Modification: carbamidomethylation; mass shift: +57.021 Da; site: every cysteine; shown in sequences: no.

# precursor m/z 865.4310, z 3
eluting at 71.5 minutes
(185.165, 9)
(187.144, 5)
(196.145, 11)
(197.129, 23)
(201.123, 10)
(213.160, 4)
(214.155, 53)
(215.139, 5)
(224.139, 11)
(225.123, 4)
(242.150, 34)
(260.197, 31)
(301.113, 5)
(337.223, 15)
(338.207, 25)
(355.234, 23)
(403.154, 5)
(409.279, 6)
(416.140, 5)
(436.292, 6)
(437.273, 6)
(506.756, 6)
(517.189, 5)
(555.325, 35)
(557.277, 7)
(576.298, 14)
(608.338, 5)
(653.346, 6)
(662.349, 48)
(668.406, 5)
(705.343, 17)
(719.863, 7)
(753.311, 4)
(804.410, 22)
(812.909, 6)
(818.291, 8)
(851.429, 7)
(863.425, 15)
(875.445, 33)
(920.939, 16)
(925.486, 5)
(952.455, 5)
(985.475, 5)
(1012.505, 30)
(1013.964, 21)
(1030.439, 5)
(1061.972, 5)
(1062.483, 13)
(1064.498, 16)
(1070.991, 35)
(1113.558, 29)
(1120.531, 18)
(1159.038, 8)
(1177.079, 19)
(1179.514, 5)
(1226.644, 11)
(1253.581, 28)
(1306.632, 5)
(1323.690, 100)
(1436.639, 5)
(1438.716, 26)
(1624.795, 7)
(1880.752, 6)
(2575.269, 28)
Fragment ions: 260.20 y2 | 576.30 y5 | 705.34 y6 | 804.41 y7 | 875.45 y8 | 1012.51 y9 | 506.76 y9^2 | 1113.56 y10 | 557.28 y10^2 | 1226.64 y11 | 1323.69 y12 | 662.35 y12^2 | 1438.72 y13 | 719.86 y13^2 | 1624.80 y14 | 812.91 y14^2 | 863.43 y15^2 | 920.94 y16^2 | 1013.96 y18^2 | 1070.99 y19^2 | 1120.53 y20^2 | 1177.08 y21^2 | 242.15 b2 | 355.23 b3 | 653.35 y12-18^2 | 1062.48 y19-17^2 | 224.14 b2-18 | 225.12 b2-17 | 337.22 b3-18 | 338.21 b3-17 | 436.29 b4-18 | 437.27 b4-17 | 608.34 b6-17 | 851.43 b8-18 | 1253.58 b11-18 | 1159.04 b21-18^2 | 214.16 a2 | 185.17 internal-LV-28 | 187.14 internal-LT-28 | 197.13 internal-LT-18 | 213.16 internal-LV | 215.14 internal-LT | 301.11 internal-NGE | 416.14 internal-NGED
Peptide matches:
1) QILVNGEDTWDPLTHAVESNDLK - 0.99
Mods: none
Elemental formula: C113H176N30O40
Calculated mass: 2593.2660 Da
Explained intensity: 82%
Backbone bonds with an ion: 17 of 22
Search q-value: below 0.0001
Protein match: Ankyrin repeat protein (SMACR_04900, A0A8S8ZRJ0)
Organism: Sordaria macrospora
Measured neutral mass: 2593.271 Da
Residues the ladder does not order: Q1-I2, G6-E7, S19-D21, L22-K23

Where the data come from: The specimen is from Sordaria macrospora. Sample details: strain: R19027 (wild type); genotype: wild type; genome: PRJNA391581; material: mycelium; time: 7 days; medium: BMM liquid medium; method: trypsin digestion, pH 8. Digest: trypsin.